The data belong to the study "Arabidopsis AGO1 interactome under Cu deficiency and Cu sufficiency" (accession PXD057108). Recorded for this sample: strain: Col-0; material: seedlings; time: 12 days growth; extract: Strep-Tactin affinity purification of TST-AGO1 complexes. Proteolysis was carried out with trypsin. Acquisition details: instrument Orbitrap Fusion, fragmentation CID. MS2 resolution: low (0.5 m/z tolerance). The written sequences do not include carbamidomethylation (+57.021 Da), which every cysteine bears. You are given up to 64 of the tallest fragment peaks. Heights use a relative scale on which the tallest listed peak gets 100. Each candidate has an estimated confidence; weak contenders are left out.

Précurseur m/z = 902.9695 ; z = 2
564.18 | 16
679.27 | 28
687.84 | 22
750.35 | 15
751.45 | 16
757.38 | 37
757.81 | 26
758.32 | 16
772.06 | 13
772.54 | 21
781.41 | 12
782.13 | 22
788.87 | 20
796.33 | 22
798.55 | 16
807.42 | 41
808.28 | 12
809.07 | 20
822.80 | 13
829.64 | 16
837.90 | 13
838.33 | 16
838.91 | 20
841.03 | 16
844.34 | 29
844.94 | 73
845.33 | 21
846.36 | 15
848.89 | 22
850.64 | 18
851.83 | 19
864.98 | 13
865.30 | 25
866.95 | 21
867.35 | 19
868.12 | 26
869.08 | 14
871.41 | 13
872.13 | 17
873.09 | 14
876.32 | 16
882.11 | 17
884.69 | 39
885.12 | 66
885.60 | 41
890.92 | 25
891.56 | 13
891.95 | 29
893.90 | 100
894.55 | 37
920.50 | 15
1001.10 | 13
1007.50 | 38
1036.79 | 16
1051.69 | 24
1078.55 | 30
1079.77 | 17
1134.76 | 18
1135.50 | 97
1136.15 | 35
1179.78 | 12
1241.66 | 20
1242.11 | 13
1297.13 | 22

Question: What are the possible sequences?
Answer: ELLEELASLKDTSSNR
Reliability: high
Close rivals: none

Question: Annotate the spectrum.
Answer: {"564.18": "y(5)", "679.27": "y(6)", "782.13": "y(14)^2+", "798.55": "b(7)", "807.42": "y(7)", "808.28": "y(7) iso1", "867.35": "b(8)-H2O", "893.90": "p-H2O^2+", "920.50": "y(8)", "1007.50": "y(9)", "1078.55": "y(10)", "1241.66": "b(11)"}

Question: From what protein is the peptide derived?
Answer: (thale cress) hypothetical protein (AT9943_LOCUS5972, A0A7G2E8T0), residues 427 to 442 (shared; other genes: 5).

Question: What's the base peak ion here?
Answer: The signal at m/z 893.90 corresponds to p-H2O^2+, namely the whole peptide after loss of water.

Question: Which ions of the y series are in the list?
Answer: y5, y6, y7, y8, y9, y10 and y14.